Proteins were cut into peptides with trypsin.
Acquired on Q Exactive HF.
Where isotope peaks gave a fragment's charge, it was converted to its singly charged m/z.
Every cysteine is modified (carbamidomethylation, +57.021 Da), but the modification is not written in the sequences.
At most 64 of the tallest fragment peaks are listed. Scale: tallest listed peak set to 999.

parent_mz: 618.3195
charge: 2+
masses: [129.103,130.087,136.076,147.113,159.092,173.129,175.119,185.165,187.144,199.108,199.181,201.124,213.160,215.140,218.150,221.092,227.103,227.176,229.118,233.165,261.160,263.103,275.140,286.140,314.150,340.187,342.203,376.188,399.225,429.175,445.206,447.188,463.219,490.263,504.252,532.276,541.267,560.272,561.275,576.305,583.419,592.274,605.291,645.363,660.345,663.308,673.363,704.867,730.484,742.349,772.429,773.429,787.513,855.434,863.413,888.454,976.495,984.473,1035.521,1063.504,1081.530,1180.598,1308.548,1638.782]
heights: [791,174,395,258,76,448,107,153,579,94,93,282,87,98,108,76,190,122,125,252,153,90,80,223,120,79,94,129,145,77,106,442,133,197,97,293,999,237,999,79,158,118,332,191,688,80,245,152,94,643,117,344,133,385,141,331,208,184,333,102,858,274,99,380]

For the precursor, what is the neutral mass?
Using (m/z − 1.00728) × 2, the mass is 1234.624 Da.

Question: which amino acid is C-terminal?
Residue: arginine (R).

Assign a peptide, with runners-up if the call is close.
SLFDLVGSQNR
Certainty: secure

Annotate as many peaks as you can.
173.13 a2; 175.12 y1; 201.12 b2; 376.19 int(LFD); 445.21 b4-18; 463.22 b4; 504.25 y4; 561.28 y5; 576.31 b5; 660.35 y6; 773.43 y7; 888.45 y8; 1035.52 y9

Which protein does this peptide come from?
Pyruvate carboxylase (SMACR_05967, A0A8S8ZUM7), residues 450 to 460.

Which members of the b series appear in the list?
b2, b4 and b5.

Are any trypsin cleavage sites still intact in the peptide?
Count: 0.